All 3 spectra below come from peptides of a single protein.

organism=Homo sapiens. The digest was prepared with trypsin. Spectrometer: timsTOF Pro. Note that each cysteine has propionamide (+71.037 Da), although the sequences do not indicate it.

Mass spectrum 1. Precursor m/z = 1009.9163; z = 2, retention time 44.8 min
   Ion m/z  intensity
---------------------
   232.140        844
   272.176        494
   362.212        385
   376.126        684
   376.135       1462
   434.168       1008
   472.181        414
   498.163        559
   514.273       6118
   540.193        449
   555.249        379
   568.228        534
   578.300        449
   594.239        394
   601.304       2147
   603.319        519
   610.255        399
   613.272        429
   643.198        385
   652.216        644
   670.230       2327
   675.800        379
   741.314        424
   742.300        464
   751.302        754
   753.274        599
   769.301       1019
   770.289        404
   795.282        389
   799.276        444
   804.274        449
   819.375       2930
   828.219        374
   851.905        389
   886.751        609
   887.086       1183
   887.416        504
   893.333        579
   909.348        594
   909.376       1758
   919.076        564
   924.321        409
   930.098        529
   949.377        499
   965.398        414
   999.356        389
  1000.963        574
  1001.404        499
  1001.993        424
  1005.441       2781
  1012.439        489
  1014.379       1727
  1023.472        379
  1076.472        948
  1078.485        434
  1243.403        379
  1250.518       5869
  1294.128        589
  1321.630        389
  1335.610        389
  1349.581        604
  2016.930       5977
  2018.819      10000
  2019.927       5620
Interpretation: SNCYMVCAGESMSPGQGR
Reliability: high, 99%
Close rivals: none found
Matched peaks: 2018.819 prec, 514.273 y5, 1250.518 y12, 819.375 y8, 1005.441 y10, 670.230 b5, 601.304 y6, 909.376 y16^2, 1014.379 b8, 769.301 b6, 1076.472 y11, 232.140 y2, 376.126 b3, 652.216 b5-H2O, 1349.581 y13, 568.228 int. CYMV, 1001.404 prec-NH3^2

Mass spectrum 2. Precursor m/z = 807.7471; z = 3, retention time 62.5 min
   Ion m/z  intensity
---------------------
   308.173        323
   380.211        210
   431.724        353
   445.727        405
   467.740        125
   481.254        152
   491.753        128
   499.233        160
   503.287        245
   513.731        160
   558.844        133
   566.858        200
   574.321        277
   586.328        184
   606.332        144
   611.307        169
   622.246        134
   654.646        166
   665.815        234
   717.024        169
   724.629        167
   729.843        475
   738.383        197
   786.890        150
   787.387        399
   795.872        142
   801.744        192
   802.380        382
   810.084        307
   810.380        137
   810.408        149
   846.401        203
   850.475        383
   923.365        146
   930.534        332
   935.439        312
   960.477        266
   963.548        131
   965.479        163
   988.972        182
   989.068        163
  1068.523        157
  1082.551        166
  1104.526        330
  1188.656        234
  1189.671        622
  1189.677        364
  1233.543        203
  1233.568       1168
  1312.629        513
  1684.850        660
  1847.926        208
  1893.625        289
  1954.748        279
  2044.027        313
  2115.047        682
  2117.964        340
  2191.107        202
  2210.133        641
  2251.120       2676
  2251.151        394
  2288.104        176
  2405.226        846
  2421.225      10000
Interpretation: VAHALCSHVDEPQLLYAIENK
Reliability: high, 99%
Close rivals: none found
Matched peaks: 2421.225 prec, 2251.120 y19, 1233.568 b11, 1684.850 b15, 1312.629 b12-H2O, 729.843 b13^2, 850.475 y7, 1104.526 b10, 308.173 b3, 574.321 y5, 503.287 y4, 665.815 b12^2, 1188.656 y10, 1847.926 b16, 801.744 prec-H2O^3, 586.328 y10-NH3^2, 965.479 y16^2, 963.548 y8

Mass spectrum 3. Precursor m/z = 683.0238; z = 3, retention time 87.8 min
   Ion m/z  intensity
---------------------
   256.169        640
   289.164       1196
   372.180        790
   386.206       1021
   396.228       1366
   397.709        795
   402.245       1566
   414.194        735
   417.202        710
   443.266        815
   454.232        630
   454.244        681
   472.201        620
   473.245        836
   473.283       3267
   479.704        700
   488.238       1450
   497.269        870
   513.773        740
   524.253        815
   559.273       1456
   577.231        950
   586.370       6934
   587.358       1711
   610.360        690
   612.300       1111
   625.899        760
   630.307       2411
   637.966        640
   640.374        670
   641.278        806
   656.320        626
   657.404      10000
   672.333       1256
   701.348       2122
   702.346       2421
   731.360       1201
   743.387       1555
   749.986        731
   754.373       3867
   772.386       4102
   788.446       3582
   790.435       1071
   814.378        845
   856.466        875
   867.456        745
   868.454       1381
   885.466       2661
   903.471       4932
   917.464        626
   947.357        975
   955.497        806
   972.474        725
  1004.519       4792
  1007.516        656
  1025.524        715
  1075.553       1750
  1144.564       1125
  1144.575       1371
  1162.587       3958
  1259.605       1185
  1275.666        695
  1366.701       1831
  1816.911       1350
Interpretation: AAASLDTAALSATDMALALNR
Reliability: high, 99%
Close rivals: none found
Matched peaks: 657.404 y6, 586.370 y5, 903.471 y8, 1004.519 y9, 772.386 b9, 1162.587 y11, 754.373 b9-H2O, 788.446 y7, 473.283 y4, 885.466 b10, 630.307 b7, 701.348 b8, 1075.553 y10, 402.245 y3, 1144.575 b13, 396.228 b5-H2O, 1816.911 y18-NH3, 289.164 y2, 1259.605 b14, 612.300 b7-H2O, 386.206 y7-NH3^2, 867.456 b10-H2O, 1025.524 b12-H2O, 1275.666 y12, 640.374 y6-NH3, 917.464 y18^2

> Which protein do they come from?
Ryanodine receptor 2 (RYR2, Q92736).